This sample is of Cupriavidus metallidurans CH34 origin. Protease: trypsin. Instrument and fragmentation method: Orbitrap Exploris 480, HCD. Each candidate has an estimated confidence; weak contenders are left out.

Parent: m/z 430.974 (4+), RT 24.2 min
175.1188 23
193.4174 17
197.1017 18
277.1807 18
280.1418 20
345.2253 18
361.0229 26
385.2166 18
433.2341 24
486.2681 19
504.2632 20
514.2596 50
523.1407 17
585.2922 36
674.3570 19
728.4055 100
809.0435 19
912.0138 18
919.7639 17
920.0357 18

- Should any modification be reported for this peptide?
  No modifications to list.

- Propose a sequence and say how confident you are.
  IRDEAEAAHPQSAVAR
Confidence: 0.99

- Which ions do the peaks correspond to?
  175.12 [y1], 280.14 [int AAH], 345.23 [y3], 385.22 [b3], 433.23 [y8(2+)], 486.27 [y5-NH3], 504.26 [y10(2+)], 514.26 [b4], 585.29 [b5], 728.41 [y7]

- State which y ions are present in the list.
  y1, y3, y7, y8 and y10.

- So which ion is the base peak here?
  m/z 728.4055 represents y7, namely the last 7 residues (PQSAVAR), charge 1+.